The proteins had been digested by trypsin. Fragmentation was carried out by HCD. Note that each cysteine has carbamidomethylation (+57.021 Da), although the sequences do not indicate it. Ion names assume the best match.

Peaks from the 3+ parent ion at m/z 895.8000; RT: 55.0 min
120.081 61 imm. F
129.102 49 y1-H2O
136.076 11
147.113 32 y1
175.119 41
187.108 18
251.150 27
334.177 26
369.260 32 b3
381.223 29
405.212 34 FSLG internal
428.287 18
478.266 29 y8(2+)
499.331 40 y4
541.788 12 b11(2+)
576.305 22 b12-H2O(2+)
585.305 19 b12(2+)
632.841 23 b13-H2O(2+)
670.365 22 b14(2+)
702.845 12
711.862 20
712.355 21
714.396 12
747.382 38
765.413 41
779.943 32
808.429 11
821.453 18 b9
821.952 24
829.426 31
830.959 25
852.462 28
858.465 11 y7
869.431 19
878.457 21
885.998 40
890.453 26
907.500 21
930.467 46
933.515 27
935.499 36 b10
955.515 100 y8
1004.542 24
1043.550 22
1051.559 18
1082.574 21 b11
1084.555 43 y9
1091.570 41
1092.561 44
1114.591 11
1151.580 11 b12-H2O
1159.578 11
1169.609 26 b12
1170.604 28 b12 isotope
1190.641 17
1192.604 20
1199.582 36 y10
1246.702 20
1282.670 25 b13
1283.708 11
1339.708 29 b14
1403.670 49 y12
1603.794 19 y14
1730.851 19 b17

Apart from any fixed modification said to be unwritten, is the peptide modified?
Yes, report deamidation on Q21.

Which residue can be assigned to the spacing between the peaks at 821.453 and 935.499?
Gap 114.046: asparagine (N), residue mass 114.043.

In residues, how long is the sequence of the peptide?
Residue count: 25.

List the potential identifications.
VLRPPGGGSNFSLGFDEPTEQ[Deamidated]PVRK (confidence 90%)